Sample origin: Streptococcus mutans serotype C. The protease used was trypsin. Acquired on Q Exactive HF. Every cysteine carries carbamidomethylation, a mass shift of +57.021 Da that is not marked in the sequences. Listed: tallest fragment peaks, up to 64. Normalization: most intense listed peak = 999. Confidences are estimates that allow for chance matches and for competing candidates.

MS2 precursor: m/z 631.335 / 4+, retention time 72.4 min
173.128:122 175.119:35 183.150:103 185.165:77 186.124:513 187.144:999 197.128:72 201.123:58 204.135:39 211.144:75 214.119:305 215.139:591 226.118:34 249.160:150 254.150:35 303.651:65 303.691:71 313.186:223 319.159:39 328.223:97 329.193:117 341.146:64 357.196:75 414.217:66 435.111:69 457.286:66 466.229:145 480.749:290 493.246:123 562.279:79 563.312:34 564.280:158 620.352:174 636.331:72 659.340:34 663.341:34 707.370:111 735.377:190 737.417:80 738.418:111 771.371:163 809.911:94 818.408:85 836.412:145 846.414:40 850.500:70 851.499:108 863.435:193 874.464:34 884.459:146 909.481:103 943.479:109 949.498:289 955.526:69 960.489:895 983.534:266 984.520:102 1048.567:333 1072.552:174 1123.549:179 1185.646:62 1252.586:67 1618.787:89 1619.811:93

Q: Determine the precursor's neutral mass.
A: Applying (m/z − 1.00728) × 4 yields 2521.311 Da.

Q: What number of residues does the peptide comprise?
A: A total of 22 residues.

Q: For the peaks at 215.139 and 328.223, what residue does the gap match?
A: Gap 113.084: leucine or isoleucine (L/I), residue mass 113.084.

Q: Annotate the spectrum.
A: y1 = 175.119; int. KG = 186.124; a2 = 187.144; b2-18 = 197.128; b2 = 215.139; int. PQ = 226.118; int. PVG = 254.150; b3 = 328.223; y3 = 329.193; int. PQD = 341.146; int. PMK = 357.196; int. GPMK = 414.217; y4 = 457.286; y8^2 = 480.749; y9^2 = 562.279; y5 = 620.352; int. PVGLEY = 659.340; y6 = 735.377; y14^2 = 809.911; y7-17 = 846.414; y7 = 863.435; y8 = 960.489; b9-18 = 983.534; b9-17 = 984.520; y9 = 1123.549; y10 = 1252.586

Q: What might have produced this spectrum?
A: TLLYGPMKPVGLEYPQDYKGPR, probability 0.99

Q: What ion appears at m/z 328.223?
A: m/z 328.223 is labelled b3, which refers to the first 3 residues (TLL), charge 1+.

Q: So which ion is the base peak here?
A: m/z 187.144 is labelled a2, which refers to the first 2 residues (TL), charge 1+, minus CO.

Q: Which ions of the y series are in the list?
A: y1, y3, y4, y5, y6, y7, y8, y9, y10 and y14.